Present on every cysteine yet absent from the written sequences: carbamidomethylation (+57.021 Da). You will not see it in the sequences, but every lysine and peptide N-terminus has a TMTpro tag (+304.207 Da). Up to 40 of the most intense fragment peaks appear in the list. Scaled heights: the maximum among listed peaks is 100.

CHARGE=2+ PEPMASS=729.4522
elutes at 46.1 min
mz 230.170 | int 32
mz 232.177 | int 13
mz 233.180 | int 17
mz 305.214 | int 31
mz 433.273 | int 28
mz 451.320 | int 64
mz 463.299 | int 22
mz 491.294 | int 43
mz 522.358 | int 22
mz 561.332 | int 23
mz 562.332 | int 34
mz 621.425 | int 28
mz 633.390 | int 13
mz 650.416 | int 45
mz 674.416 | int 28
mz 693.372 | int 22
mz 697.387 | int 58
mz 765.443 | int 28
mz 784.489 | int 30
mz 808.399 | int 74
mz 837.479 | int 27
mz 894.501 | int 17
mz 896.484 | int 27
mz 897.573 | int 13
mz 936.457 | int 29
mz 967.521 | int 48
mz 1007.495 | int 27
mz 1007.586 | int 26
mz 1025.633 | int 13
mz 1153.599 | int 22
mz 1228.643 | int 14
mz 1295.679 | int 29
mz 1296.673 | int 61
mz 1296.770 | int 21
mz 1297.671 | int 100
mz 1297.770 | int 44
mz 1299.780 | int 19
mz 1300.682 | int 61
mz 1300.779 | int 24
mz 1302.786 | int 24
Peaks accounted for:
451.320 y1
621.425 y3
784.489 y4
897.573 y5
1025.633 y6
433.273 b1
561.332 b2
674.416 b3
837.479 b4
894.501 b5
1007.586 b6
305.214 tag ion
Peptide call: QQLYGIK (0.99)
Mods: only the fixed ones | Chemical formula: C55[13C]14H114N12[15N]4O17 | Error: -0.0 ppm | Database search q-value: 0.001 | Protein match: Mitochondrial nicotinamide adenine dinucleotide transporter SLC25A51 (Slc25a51, Q5HZI9) | Position in protein: 58-64 | Observed mass: 1456.890 Da

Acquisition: The sample analysed here came from Mus musculus. Recorded for this sample: extract: streptavidin-enriched biotinylated proteins; fraction: fraction 8. The proteins had been digested by trypsin. The spectra were recorded with HCD fragmentation.